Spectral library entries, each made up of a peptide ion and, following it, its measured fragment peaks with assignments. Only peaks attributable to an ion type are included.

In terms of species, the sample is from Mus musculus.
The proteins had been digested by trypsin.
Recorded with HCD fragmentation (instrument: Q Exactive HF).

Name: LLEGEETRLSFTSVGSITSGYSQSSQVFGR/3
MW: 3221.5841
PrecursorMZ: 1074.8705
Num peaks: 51
120.081 11 imm(F)
136.075 10 imm(Y)
175.118 7 y1+
199.181 35 a2+
227.176 29 b2+
232.140 47 y2+
356.218 7 b3+
359.191 8 internal GSIT
379.209 56 y3+
478.278 26 y4+
606.340 12 y5+
679.851 7 b12-H2O++
688.861 11 b12++
693.369 30 y6+
702.329 8 y13++
723.365 21 b13-H2O++
732.368 9 b13++
772.901 14 b14-H2O++
780.402 52 y7+
801.411 8 b15-H2O++
810.421 10 b15++
844.928 20 b16-H2O++
853.935 10 b16++
908.460 31 y8+
928.477 17 b8+
951.993 7 b18-H2O++
995.493 88 y9+
1041.567 19 b9+
1128.588 22 b10+
1158.556 45 y10+
1215.574 86 y11+
1217.600 10 y23-NH3++
1275.659 21 b11+
1284.597 6 y12-H2O+
1302.613 76 y12+
1376.707 23 b12+
1385.640 7 y13-H2O+
1386.619 6 y13-NH3+
1403.657 100 y13+
1434.189 8 y27++
1445.730 6 b13-H2O+
1463.744 14 b13+
1498.705 12 y28++
1516.736 10 y14+
1562.814 24 b14+
1603.759 8 y15+
1619.806 9 b15+
1660.804 20 y16+
1688.831 8 b16-H2O+
1706.862 11 b16+
1819.950 11 b17+
Confidence: 99%

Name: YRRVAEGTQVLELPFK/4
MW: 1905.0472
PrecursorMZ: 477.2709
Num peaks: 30
101.071 11 imm(Q)
102.055 7 imm(E)
120.081 22 imm(F)
129.102 16 y1-H2O+
130.087 11 y1-NH3+
136.076 9 imm(Y)
147.113 20 y1+
185.165 4 internal VL-CO
213.160 4 internal VL
215.140 7 internal LE-CO
217.133 10 internal PF-CO
243.133 7 internal LE
245.129 10 internal PF
294.182 9 y2+
373.223 3 y3-H2O+
391.234 52 y3+
416.725 4 b7++
458.244 16 b8-H2O++
467.251 22 b8++
504.320 14 y4+
522.274 4 b9-H2O++
531.279 100 b9++
572.302 5 b10-NH3++
580.813 32 b10++
615.350 7 y5-H2O+
633.360 22 y5+
637.356 5 b11++
701.877 6 b12++
702.376 6 b12++ isotope
746.445 20 y6+
Confidence: 99%

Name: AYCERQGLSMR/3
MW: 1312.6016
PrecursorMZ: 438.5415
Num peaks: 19
101.071 2 imm(Q)
102.056 7 imm(E)
104.053 4 imm(M)
112.087 4 imm(R-NH3)
136.076 86 imm(Y)
175.119 11 y1+
207.113 42 a2+
235.108 4 b2+
258.144 5 internal GLS
393.194 7 y3+
479.751 2 y8-H2O++
488.754 6 y8++
531.745 14 y9-NH3++
540.258 100 y9++
563.292 6 y5+
613.281 2 y10-NH3++
621.791 34 y10++
674.332 2 y6-NH3+
691.357 2 y6+
Confidence: 99%

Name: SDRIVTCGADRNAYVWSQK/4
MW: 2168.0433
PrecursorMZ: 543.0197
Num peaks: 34
101.071 21 imm(Q)
129.102 38 y1-H2O+
130.086 17 y1-NH3+
136.076 100 imm(Y)
147.113 46 y1+
159.092 45 imm(W)
177.069 16 internal TC-CO
187.054 10 internal TC-H2O
205.064 10 internal TC
257.162 15 y2-H2O+
258.143 20 y2-NH3+
266.134 16 y4-NH3++
275.172 19 y2+
336.688 16 b6++
359.167 41 b3+
362.204 50 y3+
444.257 20 a4+
472.252 65 b4+
530.274 10 y4-H2O+
548.284 82 y4+
571.320 67 b5+
633.817 10 y10++
634.320 12 y10++ isotope
644.810 28 b12++
647.352 44 y5+
654.358 11 b6-H2O+
669.334 15 y11++
672.369 18 b6+
680.326 78 b13++
697.844 68 y12++
749.350 89 y13++
761.858 62 b14++
799.873 39 y14++
811.400 13 b15++
Confidence: 99%

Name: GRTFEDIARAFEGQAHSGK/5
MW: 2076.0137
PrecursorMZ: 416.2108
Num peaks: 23
102.055 45 imm(E)
110.072 42 imm(H)
120.081 100 imm(F)
129.102 33 y1-H2O+
130.086 19 y1-NH3+
147.113 36 y1+
197.103 12 b2-NH3+
214.130 16 b2+
287.182 13 a3+
291.167 16 y3+
315.176 19 b3+
420.212 24 y12+++
420.548 25 y12+++ isotope
428.225 17 y4+
434.253 14 a4+
462.247 37 b4+
499.261 22 y5+
591.290 10 b5+
621.309 12 y12-NH3++
629.817 22 y12++
630.315 23 y12++ isotope
684.344 14 y7+
706.316 20 b6+
Confidence: 99%